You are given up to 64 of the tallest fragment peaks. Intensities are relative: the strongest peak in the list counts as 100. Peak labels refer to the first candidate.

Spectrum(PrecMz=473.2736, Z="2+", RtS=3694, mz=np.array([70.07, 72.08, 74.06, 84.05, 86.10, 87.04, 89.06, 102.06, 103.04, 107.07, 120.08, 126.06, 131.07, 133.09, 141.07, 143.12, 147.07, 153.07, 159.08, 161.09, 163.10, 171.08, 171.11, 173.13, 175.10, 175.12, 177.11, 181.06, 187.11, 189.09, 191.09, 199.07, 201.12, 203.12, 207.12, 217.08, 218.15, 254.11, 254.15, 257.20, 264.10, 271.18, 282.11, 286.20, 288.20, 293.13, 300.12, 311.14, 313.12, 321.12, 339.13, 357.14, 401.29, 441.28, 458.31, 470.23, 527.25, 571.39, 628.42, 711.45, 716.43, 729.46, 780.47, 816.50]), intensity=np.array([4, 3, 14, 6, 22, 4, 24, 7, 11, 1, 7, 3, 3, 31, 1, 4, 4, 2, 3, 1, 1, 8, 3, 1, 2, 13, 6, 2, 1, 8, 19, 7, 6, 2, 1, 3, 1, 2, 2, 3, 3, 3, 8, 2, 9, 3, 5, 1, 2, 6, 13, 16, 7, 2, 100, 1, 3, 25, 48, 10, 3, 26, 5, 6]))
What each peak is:
ion	m/z
y1 +R	175.12
y2 +L	288.20
y3 +L	401.29
y4 +G	458.31
y5 +L	571.39
y5²⁺	286.20
y6 +G	628.42
y7 +T	729.46
y8 +S	816.50
b2 +ES	217.08
y2-NH3	271.18
y4-NH3	441.28
y7-H2O	711.45
b2-H2O	199.07
b3-H2O	300.12
b4-H2O	357.14
b5-H2O	470.23
b6-H2O	527.25
a1	102.06
a2	189.09
internal TG-H2O	141.07
internal GL-CO	143.12
internal TG	159.08
internal GL	171.11
imm(T)	74.06
imm(E-H2O)	84.05
imm(L/I)	86.10
Hits:
1) ESTGLGLLR (99%)
Mods: none; Calculated monoisotopic mass: 944.5291 Da; Precursor error: +3.8 ppm; Bond coverage: 8 of 8; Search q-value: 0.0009; Protein: Wolframin (WFS1, O76024); Organism: Homo sapiens; Measured neutral mass: 944.533 Da; Order not shown by the fragments: none

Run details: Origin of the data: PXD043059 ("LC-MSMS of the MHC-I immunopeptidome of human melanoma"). The sample comes from Homo sapiens. Conditions of this sample: extract: MHC class I immunoprecipitated peptides. Protease: none. Acquired on orbitrap.